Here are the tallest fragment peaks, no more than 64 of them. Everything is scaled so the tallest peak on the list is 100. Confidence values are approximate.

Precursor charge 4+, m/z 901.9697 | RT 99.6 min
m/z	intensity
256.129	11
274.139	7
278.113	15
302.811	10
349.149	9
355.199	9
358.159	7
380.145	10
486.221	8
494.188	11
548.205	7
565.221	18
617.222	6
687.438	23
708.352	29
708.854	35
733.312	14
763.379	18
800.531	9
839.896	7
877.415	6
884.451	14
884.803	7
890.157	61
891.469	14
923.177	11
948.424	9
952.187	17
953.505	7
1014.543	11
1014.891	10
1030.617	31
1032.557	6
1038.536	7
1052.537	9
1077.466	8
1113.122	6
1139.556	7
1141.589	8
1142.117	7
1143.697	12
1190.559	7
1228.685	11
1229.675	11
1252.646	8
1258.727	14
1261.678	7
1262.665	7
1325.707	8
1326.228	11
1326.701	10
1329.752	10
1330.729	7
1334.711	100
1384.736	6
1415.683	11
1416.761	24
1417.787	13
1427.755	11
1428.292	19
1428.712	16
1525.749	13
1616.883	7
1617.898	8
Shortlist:
#1 TDYNASVSVPDSSGPERILSISADIETIGEILKK (0.90)
PTMs: none
Chemical formula: C156H258N40O57
Precursor mass error: -0.6 ppm
Bond coverage: 15 of 33
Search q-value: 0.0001
Protein match: Heterogeneous nuclear ribonucleoprotein K (Hnrnpk, P61979)
Position in protein: 70-103
Organism: Mus musculus
Precursor neutral mass: 3603.850 Da
Residues whose order the peaks leave open: T1-Y3, S6-V7, P10-D11, S12-G14, P15-L19, S20-S22, E26-T27, G29-K34
Peak assignments: 1334.711 y25^2, 890.157 y25^3, 1030.617 y9, 687.438 y6, 565.221 b5, 952.187 y27^3, 278.113 internal-YN, 733.312 b7-H2O, 1258.727 y11, 1143.697 y10, 1427.755 y27^2, 494.188 b4, 1326.228 y25-NH3^2, 923.177 y26^3, 256.129 internal-SVS-H2O, 1228.685 y23^2, 380.145 b3, 1329.752 y12, 800.531 y7, 349.149 internal-YNA, 1325.707 y25-H2O^2, 1617.898 y15 13C, 358.159 internal-DIE, 274.139 internal-SVS, 1616.883 y15, 548.205 b5-NH3, 1113.122 y20^2

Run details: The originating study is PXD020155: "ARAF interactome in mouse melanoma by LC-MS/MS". Biological source: Mus musculus. Experimental condition: strain: NRAS-mutated mouse melanoma cells; material: cultured melanoma cells; medium: HAM F-12 with 10% fetal bovine serum; extract: anti-ARAF immunoprecipitation, on-bead tryptic digest. Enzymatic digestion was performed using trypsin. Mass spectrometer: Q Exactive HF-X. Fragmentation method: HCD.